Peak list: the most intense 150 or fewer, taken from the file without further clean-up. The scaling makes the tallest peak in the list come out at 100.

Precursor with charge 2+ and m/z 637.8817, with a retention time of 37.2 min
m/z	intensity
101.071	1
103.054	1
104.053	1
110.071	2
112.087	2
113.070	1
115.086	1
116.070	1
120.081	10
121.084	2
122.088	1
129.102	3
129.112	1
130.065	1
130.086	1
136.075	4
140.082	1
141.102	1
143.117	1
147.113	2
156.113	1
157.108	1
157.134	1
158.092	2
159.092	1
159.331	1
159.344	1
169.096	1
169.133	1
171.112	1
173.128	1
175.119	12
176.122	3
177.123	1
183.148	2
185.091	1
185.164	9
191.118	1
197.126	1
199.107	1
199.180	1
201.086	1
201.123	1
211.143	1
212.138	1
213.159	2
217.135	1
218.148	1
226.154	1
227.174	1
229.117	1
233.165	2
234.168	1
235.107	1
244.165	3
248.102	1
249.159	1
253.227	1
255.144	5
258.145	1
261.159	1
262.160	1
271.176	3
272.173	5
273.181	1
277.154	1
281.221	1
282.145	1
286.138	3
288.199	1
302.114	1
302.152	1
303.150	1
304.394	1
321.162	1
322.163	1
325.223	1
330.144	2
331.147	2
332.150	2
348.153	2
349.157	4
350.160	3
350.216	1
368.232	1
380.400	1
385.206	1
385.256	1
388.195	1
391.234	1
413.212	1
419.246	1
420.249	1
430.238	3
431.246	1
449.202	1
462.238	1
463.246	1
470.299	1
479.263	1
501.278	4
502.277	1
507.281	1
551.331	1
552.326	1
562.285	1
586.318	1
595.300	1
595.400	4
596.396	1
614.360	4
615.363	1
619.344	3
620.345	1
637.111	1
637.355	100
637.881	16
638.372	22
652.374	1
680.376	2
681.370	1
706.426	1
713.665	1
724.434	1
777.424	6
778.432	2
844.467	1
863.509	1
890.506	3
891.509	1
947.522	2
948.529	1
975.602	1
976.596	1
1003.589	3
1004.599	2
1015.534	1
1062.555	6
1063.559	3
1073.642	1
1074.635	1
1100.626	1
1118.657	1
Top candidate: (ac)-AAPLREPLLPR
Confidence: very high
Modified residues: acetylation on the N-terminus
Monoisotopic mass: 1273.7507 Da
Mass error: -1.4 ppm
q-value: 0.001
Protein match: Transmembrane protein 147 (PCOR1329_LOCUS60598, A0ABN9VSQ0)
Position in protein: 2-12
Measured neutral mass: 1273.749 Da
Fragment ions: y1 at 175.12 | y2 at 272.17 | y3 at 385.26 | y5 at 595.40 | y6 at 724.43 | b2 at 185.09 | b3 at 282.15 | b5 at 551.33 | b6 at 680.38 | b7 at 777.42 | b8 at 890.51 | b9 at 1003.59 | b10 at 1100.63 | y1-H2O at 157.11 | y1-NH3 at 158.09 | y2-NH3 at 255.14 | y3-NH3 at 368.23 | y6-H2O at 706.43 | y7-NH3 at 863.51 | y8-H2O at 975.60 | y9-NH3 at 1073.64 | a6 at 652.37 | prec^2+ at 637.88 | Imm-R-NH3 at 112.09 | Imm-R at 129.11 | y1 isotope at 176.12 | b7 isotope at 778.43 | b8 isotope at 891.51 | b9 isotope at 1004.60

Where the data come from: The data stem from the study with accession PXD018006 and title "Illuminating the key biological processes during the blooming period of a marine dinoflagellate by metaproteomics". Taxon: Prorocentrum donghaiense. Sample details: material: cells (field phytoplankton); setting: coastal sea, dinoflagellate bloom area; extract: tryptic peptides, high-pH reversed-phase fraction. The digestion used trypsin. Instrument: Q Exactive HF, HCD.